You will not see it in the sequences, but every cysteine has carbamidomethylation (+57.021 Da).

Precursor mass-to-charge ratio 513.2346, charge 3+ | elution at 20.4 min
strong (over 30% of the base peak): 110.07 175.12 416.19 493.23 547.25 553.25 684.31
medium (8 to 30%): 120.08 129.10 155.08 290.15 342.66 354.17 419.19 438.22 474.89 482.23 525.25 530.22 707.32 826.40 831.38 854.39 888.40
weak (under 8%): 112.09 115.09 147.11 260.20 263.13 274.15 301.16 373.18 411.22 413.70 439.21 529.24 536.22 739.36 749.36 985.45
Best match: DGSRHPGFHQEDR
Est. probability: 99%
Error: +0.1 ppm
Assigned peaks:
110.07: imm(H)
112.09: imm(R-NH3)
120.08: imm(F)
155.08: int PG
175.12: y1+
290.15: y2+
301.16: int GSR
342.66: y5++
354.17: b7++
416.19: b4+
419.19: y3+
438.22: int GSRH
474.89: y12+++
493.23: y8++
525.25: a5+
529.24: y4-H2O+
530.22: y4-NH3+
536.22: b5-NH3+
547.25: y4+
553.25: b5+
684.31: y5+
707.32: b7+
826.40: a8+
831.38: y6+
854.39: b8+
888.40: y7+
985.45: y8+

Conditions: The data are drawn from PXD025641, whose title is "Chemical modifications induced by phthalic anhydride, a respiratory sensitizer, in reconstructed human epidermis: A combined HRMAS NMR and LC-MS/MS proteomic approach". Sample: Homo sapiens. Conditions of this sample: material: reconstructed human epidermis; treatment: phthalic anhydride (13C). The protein sample was treated with trypsin for digestion. Recorded on Q Exactive HF.